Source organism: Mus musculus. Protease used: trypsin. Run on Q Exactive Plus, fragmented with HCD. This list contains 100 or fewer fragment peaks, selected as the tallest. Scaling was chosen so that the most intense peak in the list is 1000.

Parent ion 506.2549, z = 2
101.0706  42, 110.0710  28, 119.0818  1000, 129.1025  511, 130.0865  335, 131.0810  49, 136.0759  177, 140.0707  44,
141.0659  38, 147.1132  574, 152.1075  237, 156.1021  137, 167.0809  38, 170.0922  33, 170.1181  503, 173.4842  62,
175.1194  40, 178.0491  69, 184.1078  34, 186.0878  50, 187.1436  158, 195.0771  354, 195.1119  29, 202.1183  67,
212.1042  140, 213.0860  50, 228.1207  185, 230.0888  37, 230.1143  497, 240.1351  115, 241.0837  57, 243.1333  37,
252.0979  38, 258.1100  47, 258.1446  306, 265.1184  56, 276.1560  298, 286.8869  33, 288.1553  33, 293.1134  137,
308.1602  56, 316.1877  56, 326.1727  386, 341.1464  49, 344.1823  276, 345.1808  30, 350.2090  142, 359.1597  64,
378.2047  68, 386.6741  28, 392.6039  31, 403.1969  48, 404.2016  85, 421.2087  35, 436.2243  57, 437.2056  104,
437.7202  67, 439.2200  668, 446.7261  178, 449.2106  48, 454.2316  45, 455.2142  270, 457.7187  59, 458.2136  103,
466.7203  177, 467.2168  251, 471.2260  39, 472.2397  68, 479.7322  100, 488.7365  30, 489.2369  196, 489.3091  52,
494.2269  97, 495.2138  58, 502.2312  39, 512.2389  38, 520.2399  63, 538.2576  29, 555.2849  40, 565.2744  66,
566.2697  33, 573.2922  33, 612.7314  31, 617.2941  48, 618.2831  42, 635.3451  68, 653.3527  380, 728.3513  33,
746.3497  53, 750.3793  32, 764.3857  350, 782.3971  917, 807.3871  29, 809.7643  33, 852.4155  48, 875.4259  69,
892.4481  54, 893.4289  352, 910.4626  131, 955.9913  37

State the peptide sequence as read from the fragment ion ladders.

The uncharged mass of the precursor at m/z 506.2549 (2+) is 1010.495 Da.

Stepping through the y ions from the C-terminus, beginning from water plus a proton (19.018):
y1 147.1132: +128.0954 = K
y2 276.1560: +129.0428 = E
y3 439.2200: +163.0640 = Y
y(n) 653.3527: +214.1327 = a gap that fits L/I + T (order open)
y(n) 782.3971: +129.0444 = E
y(n) 910.4626: +128.0655 = Q
MH+ - last y ion: 101.04 = T

For the b series, read from the N-terminus and start from a proton (1.007):
b2 230.1143: +229.1070 = a gap that fits Q + T (order open)
b3 359.1597: +129.0454 = E
b(n) 573.2922: +214.1325 = a gap that fits L/I + T (order open)
Beyond the last b ion, up to the whole peptide (MH+, less water): 420.20 = a gap of unknown composition

These singly charged ions give only part of the sequence: TQE[214.1325 Da]YEK.

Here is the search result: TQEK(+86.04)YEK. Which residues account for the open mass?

- K(+86.04): calculated 214.132, observed 214.1325
Peptide mass: 1010.492 Da (calculated).

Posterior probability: 0.90
Assigned peaks: y1 (147.1132), y2 (276.1560), y3 (439.2200), y4 (653.3527), y5 (782.3971), y6 (910.4626), b2 (230.1143), b3 (359.1597), b4 (573.2922), y1-H2O (129.1025), y1-NH3 (130.0865), y2-H2O (258.1446), y3-H2O (421.2087), y4-H2O (635.3451), y5-H2O (764.3857), y6-H2O (892.4481), y6-NH3 (893.4289), y6-H2O++ (446.7261), b2-H2O (212.1042), b2-NH3 (213.0860), b3-H2O (341.1464), b4-H2O (555.2849), a2 (202.1183), internal QE (258.1100), internal YE-CO (265.1184), internal YE (293.1134), internal EK(+86.04)-CO (316.1877), internal EK(+86.04)-H2O (326.1727), internal EK(+86.04) (344.1823), internal K(+86.04)Y-CO (350.2090), internal K(+86.04)Y (378.2047), internal QEK(+86.04)-H2O (454.2316), internal QEK(+86.04) (472.2397), imm. Q (101.0706), imm. Y (136.0759)